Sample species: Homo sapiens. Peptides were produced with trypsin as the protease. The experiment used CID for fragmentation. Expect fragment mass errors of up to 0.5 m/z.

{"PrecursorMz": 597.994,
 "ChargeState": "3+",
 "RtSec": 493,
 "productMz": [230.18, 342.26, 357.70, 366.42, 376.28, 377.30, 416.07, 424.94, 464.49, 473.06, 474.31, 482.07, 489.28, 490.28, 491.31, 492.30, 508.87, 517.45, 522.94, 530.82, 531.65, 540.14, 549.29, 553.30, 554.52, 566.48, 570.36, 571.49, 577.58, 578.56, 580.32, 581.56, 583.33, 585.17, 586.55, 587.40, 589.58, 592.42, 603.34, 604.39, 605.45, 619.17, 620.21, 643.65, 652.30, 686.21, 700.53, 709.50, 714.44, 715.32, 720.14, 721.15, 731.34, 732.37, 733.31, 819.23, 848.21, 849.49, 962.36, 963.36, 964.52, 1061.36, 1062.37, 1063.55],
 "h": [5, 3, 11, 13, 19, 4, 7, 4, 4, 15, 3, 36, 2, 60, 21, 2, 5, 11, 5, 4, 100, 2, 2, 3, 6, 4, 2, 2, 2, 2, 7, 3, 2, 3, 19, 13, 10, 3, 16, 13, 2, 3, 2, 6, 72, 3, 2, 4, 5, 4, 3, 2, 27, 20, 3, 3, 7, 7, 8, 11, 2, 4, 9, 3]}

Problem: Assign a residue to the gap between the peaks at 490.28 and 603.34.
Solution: A residue mass of 113.08, that of leucine or isoleucine (L/I), matches the observed gap of 113.06.

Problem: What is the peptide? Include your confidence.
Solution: [TMT6plex]-MEETQNVQLNK[TMT6plex] (prob. 0.99)

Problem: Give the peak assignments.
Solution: 366.42 y4^2, 376.28 y1, 377.30 y1 iso1, 482.07 b6^2, 490.28 y2, 491.31 y2 iso1, 531.65 b7^2, 603.34 y3, 619.17 b3, 652.30 y9^2 or b9^2, 720.14 b4, 731.34 y4, 848.21 b5, 962.36 b6, 1061.36 b7

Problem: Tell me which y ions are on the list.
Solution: y1, y2, y3 and y4.

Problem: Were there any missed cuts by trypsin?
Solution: No, none.